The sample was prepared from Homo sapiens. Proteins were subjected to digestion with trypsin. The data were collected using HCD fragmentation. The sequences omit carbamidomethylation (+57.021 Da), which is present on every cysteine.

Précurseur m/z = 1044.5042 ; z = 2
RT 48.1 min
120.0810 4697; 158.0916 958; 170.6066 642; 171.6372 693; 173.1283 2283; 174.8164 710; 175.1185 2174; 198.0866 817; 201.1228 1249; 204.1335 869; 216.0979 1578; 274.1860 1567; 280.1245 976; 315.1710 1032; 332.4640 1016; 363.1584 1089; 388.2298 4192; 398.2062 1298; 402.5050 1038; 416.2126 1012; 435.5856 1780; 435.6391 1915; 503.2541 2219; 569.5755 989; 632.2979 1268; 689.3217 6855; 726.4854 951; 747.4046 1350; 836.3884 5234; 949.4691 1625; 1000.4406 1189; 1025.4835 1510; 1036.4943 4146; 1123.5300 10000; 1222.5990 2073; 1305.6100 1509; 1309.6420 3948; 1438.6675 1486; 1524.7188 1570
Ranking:
- TVNTFSQSVSSLFGEDNVR as its M+1 isotope, probability 90%
Mods: none | Theoretical neutral mass: 2085.9967 Da | Explained intensity: 78% | Cleavages seen: 16 of 18 | Protein match: BRI3-binding protein (BRI3BP, Q8WY22) | Position in protein: 49-67 | Order not shown by the fragments: T1-V2, S6-Q7
Fragment annotation: 1123.5300 y10, 689.3217 y6, 836.3884 y7, 120.0810 immonium F, 388.2298 y3, 1036.4943 y9, 1309.6420 y12, 173.1283 a2, 503.2541 y4, 175.1185 y1, 1222.5990 y11, 949.4691 y8, 216.0979 internal-NT, 1524.7188 y14, 274.1860 y2, 1438.6675 b14-NH3, 398.2062 b4-H2O, 632.2979 y5, 201.1228 b2, 315.1710 b3, 416.2126 b4, 158.0916 y1-NH3, 198.0866 internal-NT-H2O